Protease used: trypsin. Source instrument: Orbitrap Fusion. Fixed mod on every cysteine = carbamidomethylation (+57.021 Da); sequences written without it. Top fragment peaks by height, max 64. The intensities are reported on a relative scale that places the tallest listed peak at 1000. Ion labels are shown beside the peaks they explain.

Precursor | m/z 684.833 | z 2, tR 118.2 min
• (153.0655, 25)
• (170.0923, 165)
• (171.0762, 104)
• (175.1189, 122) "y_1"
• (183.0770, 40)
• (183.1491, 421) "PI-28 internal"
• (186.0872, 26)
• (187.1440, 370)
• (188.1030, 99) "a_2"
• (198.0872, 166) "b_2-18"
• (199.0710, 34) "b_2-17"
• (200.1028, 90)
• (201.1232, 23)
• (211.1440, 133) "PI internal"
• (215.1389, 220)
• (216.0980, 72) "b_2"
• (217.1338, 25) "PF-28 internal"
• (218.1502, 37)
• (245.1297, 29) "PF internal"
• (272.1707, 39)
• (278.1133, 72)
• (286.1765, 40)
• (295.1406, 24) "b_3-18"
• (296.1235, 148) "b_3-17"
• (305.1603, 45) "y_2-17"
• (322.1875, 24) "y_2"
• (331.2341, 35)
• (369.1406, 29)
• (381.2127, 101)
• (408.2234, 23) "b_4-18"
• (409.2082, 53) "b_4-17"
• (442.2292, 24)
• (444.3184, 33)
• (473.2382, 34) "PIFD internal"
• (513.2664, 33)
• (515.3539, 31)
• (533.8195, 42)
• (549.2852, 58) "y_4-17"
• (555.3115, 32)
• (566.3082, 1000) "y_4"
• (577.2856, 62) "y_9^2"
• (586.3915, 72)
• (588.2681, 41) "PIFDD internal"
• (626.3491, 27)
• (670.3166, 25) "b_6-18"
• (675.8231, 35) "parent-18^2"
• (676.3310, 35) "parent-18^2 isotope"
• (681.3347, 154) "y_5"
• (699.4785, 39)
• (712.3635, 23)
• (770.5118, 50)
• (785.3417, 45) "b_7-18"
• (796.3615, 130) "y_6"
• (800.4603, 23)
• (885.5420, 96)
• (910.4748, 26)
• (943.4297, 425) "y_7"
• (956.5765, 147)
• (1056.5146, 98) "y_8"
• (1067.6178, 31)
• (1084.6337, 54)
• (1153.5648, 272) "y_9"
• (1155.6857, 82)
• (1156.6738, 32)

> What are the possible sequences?
QSPIFDDPFFR, probability 99%
Probably co-isolated: TLAQADALAALLAK, charge 2, m/z 685.40; its peaks: 215.14 is b_2, 218.15 is y_2, 286.18 is b_3, 331.23 is y_3, 444.32 is y_4, 515.35 is y_5, 586.39 is y_6, 699.48 is y_7, 770.51 is y_8, 885.54 is y_9, 956.58 is y_10, 1084.63 is y_11